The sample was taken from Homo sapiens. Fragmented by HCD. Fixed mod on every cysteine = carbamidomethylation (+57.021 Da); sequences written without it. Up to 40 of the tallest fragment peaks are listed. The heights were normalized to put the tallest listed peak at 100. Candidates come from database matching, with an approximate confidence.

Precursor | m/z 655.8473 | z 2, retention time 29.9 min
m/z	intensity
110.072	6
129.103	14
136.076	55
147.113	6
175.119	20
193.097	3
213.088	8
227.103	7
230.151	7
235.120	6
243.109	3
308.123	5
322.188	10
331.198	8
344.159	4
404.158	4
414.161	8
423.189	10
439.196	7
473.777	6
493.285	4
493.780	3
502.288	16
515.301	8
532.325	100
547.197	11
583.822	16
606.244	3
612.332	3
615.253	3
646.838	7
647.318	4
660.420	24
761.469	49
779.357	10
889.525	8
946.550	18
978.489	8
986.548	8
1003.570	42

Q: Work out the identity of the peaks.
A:
  175.119 y1 +R
  322.188 y2 +F
  532.325 y4 +PI
  660.420 y5 +K
  761.469 y6 +T
  889.525 y7 +Q
  946.550 y8 +G
  473.777 y8++
  1003.570 y9 +G
  502.288 y9++
  583.822 y10++ +Y
  612.332 y11++ +G
  308.123 b3 +SGY
  515.301 y4-NH3
  986.548 y9-NH3
  493.285 y9-H2O++
  493.780 y9-NH3++
  404.158 b5-H2O
  646.838 precursor-H2O++
  230.151 int. TK
  243.109 int. GGQ
  344.159 int. GGQT
  136.076 Imm-Y

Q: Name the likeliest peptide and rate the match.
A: SGYGGQTKPIFR (0.99)

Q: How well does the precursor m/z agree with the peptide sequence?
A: Compared with the calculated m/z (655.8462), the error amounts to +1.6 ppm.